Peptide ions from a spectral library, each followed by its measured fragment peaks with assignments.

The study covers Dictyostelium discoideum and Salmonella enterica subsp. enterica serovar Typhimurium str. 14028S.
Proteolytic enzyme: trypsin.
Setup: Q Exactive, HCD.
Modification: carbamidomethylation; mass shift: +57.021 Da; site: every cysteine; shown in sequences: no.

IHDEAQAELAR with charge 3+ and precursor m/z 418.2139
101.071   31.7 immonium Q
102.055   21.4 immonium E
110.071   13.9 immonium H
116.071   4.5
120.081   5.2
129.066   16.8
129.102   11.7
130.050   4.5
130.086   4.2
136.076   8.1
147.113   9.7
155.081   9.5
158.092   9.0 y1-NH3
166.061   11.2
173.092   8.4 internal EA-CO
175.119   55.3 y1
180.123   5.1 y3++
183.076   6.5 internal EA-H2O
197.128   11.3
201.087   15.3 internal EA
201.124   5.2
223.155   5.8 a2
229.129   16.9 y2-NH3
234.123   14.8
246.155   46.6 y2
248.113   5.2 b4++
251.150   47.1 b2
251.624   6.0
253.093   15.0 internal HD
260.629   9.9
269.634   15.0
283.631   6.7 b5++
288.202   5.3
292.144   4.4
314.170   6.2 internal AEL
324.202   4.8
335.187   10.6 y6-H2O++
342.213   6.0 y3-NH3
347.661   6.4 b6++
359.239   89.4 y3
366.177   21.0 b3
382.135   6.4 internal HDE
410.131   7.7
453.172   14.7 internal HDEA
467.222   7.2 a4
470.270   23.7 y4-H2O
481.166   4.7
488.281   79.2 y4
495.218   49.1 b4
538.261   10.1 a5
541.305   6.5 y5-H2O
548.248   8.4 b5-H2O
559.318   100.0 y5
566.255   54.1 b5
581.225   5.4
583.283   28.8
652.341   5.1
670.351   20.9 y6-NH3
677.287   6.5 b6-NH3
687.376   4.7 y6
694.312   22.2 b6
748.318   6.7 b7-NH3
765.352   9.3 b7
877.368   4.2 b8-NH3
Probability correct: 99%

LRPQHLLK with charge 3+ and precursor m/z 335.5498
100.988   9.2
101.060   3.5
101.071   3.7 immonium Q
102.055   3.4
110.071   63.6 immonium H
115.086   10.4
120.081   28.3
127.087   5.1 b2-NH3++
129.102   82.9 y1-H2O
130.086   63.4 y1-NH3
136.075   11.6
141.102   4.2
143.118   18.4
147.112   64.9 y1
149.023   28.1
156.113   3.2
158.092   3.7
173.128   3.5
175.119   16.9 b3-H2O++
177.102   3.4
178.993   3.1
183.112   3.2
187.144   3.4 y3++
199.180   27.9
223.155   8.5 internal HL-CO
226.118   4.0 internal PQ
233.164   4.3
242.184   7.1 y2-H2O
244.164   8.1
251.150   17.4 internal HL
253.165   47.6 b2-NH3
255.672   7.7 y4++
260.197   26.2 y2
270.192   19.2 b2
271.189   4.1
272.171   4.8
288.202   4.5
294.173   28.0
302.686   100.0
308.172   8.9 b5-NH3++
316.684   54.9 b5++
318.093   16.2
323.519   3.7
326.605   9.1
327.099   12.9
329.874   19.7 p-NH3+++
346.222   9.6
359.228   18.6
364.711   3.6 b6-NH3++
368.227   9.7 y6++
373.224   17.4 b6++
373.280   14.1 y3
384.270   8.9
424.291   4.6
426.245   4.6
444.254   11.6
446.277   4.0 y7++
467.307   13.2 a4
495.302   39.3 b4
510.336   11.6 y4
604.364   11.8 a5
615.332   12.8 b5-NH3
632.361   40.7 b5
745.441   8.3 b6
Probability correct: 99%

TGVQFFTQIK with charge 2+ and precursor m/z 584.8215
101.071   54.5 immonium Q
110.071   25.2
117.102   13.4
120.080   63.3 immonium F
123.117   13.2
129.102   79.0 y1-H2O
130.086   32.1 y1-NH3
131.081   23.7 a2
136.075   30.7
143.117   69.1
147.112   66.0 y1
159.076   80.6 b2
159.089   15.1
168.101   8.9
171.112   54.5
173.128   23.5
175.118   37.5
183.148   9.0
197.127   15.0
199.107   15.7
201.122   8.3
204.133   8.2
211.107   10.0
213.085   9.9
213.122   12.8
214.155   13.1
215.138   11.6
227.102   60.8
228.134   32.7
229.116   9.3
230.113   10.5
230.150   7.6 a3
231.113   8.9
240.134   10.1 b3-H2O
242.149   24.1
258.144   26.9 b3
260.196   24.4 y2
325.184   13.2
326.169   11.1
340.185   27.8
344.169   8.1
371.230   14.3 y3-NH3
377.179   10.9 internal FTQ
384.201   86.7
388.252   11.7 y3
413.218   8.1
447.245   28.5 y7-H2O++
463.744   59.8
489.298   32.5 y4
552.266   8.2
587.300   78.1
618.350   7.8 y5-H2O
636.367   48.2 y5
700.380   36.2
781.367   12.8
783.437   100.0 y6
820.880   8.2
829.424   8.1
893.490   10.4 y7-H2O
894.469   46.9 y7-NH3
911.505   52.5 y7
912.490   9.6
926.469   38.2
1154.060   8.1
Probability correct: 99%

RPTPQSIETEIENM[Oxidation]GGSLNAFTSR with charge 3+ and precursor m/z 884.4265
102.055   12.3 immonium E
110.071   12.4
120.080   20.8 immonium F
127.086   17.9
129.102   16.4
136.075   27.2
143.117   6.3
147.112   10.1
159.091   22.9
173.128   6.6 internal SI-CO
175.119   17.6 y1
181.060   6.1
183.149   6.2
201.122   6.4 internal SI
213.085   11.2 internal ET-H2O
226.120   5.5 internal PQ
231.097   5.4 internal ET
243.133   10.7 internal IE
254.159   12.1 b2
262.085   15.4 internal NM[Oxidation]
262.149   15.1 y2
333.158   10.9
355.202   9.5 b3
363.198   31.1 y3
455.235   11.7 b8++
496.760   23.5 b9-H2O++
505.762   12.9 b9++
510.266   39.3 y4
561.282   37.4 b10-H2O++
570.286   24.9 b10++
581.302   17.8 y5
667.345   6.7 b6
691.343   12.4 b12++
695.345   48.6 y6
761.328   11.4
780.435   25.7 b7
781.424   10.5
789.878   14.2
808.427   32.3 y7
812.877   13.0 b14-H2O++
821.890   26.8 b14++
857.082   6.1
857.416   16.4
863.084   11.8
895.460   24.3 y8
909.474   37.1 b8
952.486   34.4 y9
953.474   13.7
992.475   12.6 y10-NH3
1009.501   100.0 y10
1092.541   11.1 y11-CH4SO
1111.546   11.3
1139.565   72.0 b10
1156.544   20.5 y11
1206.578   14.1 y12-CH4SO
1252.642   32.9 b11
1253.625   15.1
1270.566   16.3 y12
1318.578   5.3
1335.592   11.1
1381.693   33.9 b12
1382.641   18.1
1399.609   15.9 y13
1495.720   5.7 b13
Probability correct: 99%

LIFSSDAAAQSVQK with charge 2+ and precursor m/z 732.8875
101.071   2.3 immonium Q
120.080   34.9 immonium F
129.102   6.0 y1-H2O
130.086   4.4 y1-NH3
136.075   3.4
137.625   1.4
147.112   9.3 y1
159.112   3.2 internal SV-CO
175.118   2.5
187.107   2.3 internal SV
199.180   100.0 a2
207.112   11.3 internal FS-CO
215.138   2.6
216.097   2.0 internal QS
217.097   2.7 internal FS-H2O
227.174   57.9 b2
233.163   4.0 internal IF-CO
235.107   11.7 internal FS
239.149   2.0
240.133   2.1
257.160   5.7 y2-H2O
258.108   2.2 internal DAA
258.143   8.6 y2-NH3
261.159   2.6 internal IF
269.184   1.2
274.102   2.6 internal SDA
275.170   9.7 y2
290.097   1.3 internal SSD
304.129   4.3
315.164   2.1 internal QSV
327.129   1.3
329.220   3.0
330.179   2.2
361.134   2.3 internal SSDA
374.240   10.9 b3
414.159   3.4
416.177   1.3
419.153   2.9
432.169   2.4
437.165   5.2 internal FSSD
461.270   24.5 b4
490.190   2.3
493.744   2.2 y10-H2O++
503.205   2.6
508.199   2.9
544.234   1.9
571.315   2.8 y5-H2O
572.304   4.3 y5-NH3
579.238   2.5
589.328   12.2 y5
610.792   3.4 y12-H2O++
650.274   2.1
660.365   25.4 y6
661.359   2.9
778.328   2.4
802.438   20.4 y8
805.408   1.2 b8
917.464   16.8 y9
1004.496   26.1 b10
1073.503   2.9
1091.526   37.5 b11
1220.574   3.4 y12-H2O
1221.567   3.5 y12-NH3
1238.596   41.8 y12
Probability correct: 99%

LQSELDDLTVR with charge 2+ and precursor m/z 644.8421
101.071   6.7 immonium Q
102.055   7.0 immonium E
116.070   4.9
120.080   24.0
129.102   32.0
130.086   5.7
131.117   50.1
136.075   46.4
143.117   17.7
147.112   34.2
166.060   5.8
167.092   6.3
173.128   15.6 internal TV-CO
175.119   30.3 y1
178.052   19.9
183.112   6.6 internal TV-H2O
185.091   4.3
187.144   5.1 internal LT-CO
201.123   15.5 internal TV
204.134   5.2
208.095   6.1
210.024   21.5
215.138   5.4 internal LT
223.081   4.2
224.475   5.1
225.121   22.1 b2-NH3
229.117   5.0 internal LD
233.164   6.9
242.149   47.8 b2
243.132   4.6 internal EL
257.158   5.8 y2-NH3
260.195   14.4
261.159   4.3
263.070   4.1
277.116   5.1
299.135   5.6
311.171   6.5 b3-H2O
318.176   7.9
329.180   15.3 b3
358.164   5.1
375.229   5.2 y3
440.210   5.8 b4-H2O
488.317   27.9 y4
537.262   4.2
579.288   5.9 y10-H2O++
579.784   6.1 y10-NH3++
599.793   4.2
603.342   47.1 y5
627.347   4.9
628.340   5.2
704.383   7.9
718.369   54.5 y6
784.419   6.2
801.475   23.0
831.457   36.9 y7
957.573   5.0
960.487   7.3 y8
1009.471   5.0
1027.417   5.1
1047.530   100.0 y9
1058.568   4.4
1158.550   14.9 y10-NH3
1167.241   4.6
1283.735   5.8
Probability correct: 99%